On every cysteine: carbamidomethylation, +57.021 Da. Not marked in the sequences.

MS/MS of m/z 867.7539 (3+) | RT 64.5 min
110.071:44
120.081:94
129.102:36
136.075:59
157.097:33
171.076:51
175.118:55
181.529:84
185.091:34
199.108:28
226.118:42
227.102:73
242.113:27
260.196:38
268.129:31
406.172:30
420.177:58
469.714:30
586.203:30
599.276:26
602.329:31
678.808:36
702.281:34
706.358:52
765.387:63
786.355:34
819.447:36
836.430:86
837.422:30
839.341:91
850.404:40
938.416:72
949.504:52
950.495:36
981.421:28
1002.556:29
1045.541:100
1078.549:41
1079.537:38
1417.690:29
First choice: DTSNHFHVFVGDLSPEITTEDIK
Confidence: probable
Mods: none
Molecular formula: C115H173N29O40
Calculated mass: 2600.2395 Da
Matched intensity: 51%
Cleavages seen: 9 of 22
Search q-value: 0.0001
Order not shown by the fragments: D1-F6, F9-V10, G11-D12, L13-S14, P15-E16, T18-D21, I22-K23
Matched peaks: 110.071 = imm. H, 120.081 = imm. F, 129.102 = y1-H2O, 157.097 = internal VG, 185.091 = internal SP, 199.108 = internal PE-CO, 227.102 = internal PE, 260.196 = y2, 420.177 = b7²⁺, 469.714 = b8²⁺, 678.808 = b12²⁺, 702.281 = b6, 706.358 = y6, 819.447 = y7, 839.341 = b7, 938.416 = b8, 950.495 = y17²⁺, 1045.541 = y9, 1417.690 = y13

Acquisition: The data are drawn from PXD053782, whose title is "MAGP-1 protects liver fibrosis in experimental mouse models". This sample is of Mus musculus origin. Liver decellularized with NaCl then SDS and acetone wash; reduced, alkylated, PNGase F deglycosylated, digested with Lys-C and trypsin, C18 desalted; nanoLC on C18 column, Orbitrap Eclipse with FAIMS, label-free DDA with HCD. Recorded for this sample: material: liver extracellular matrix scaffold; genotype: wild type (Mfap2+/+ littermate); treatment: carbon tetrachloride (CCl4) injection; time: 8 weeks of CCl4; extract: decellularized insoluble matrix, in-solution digest. Proteins were proteolysed with trypsin. The spectra were recorded with HCD fragmentation.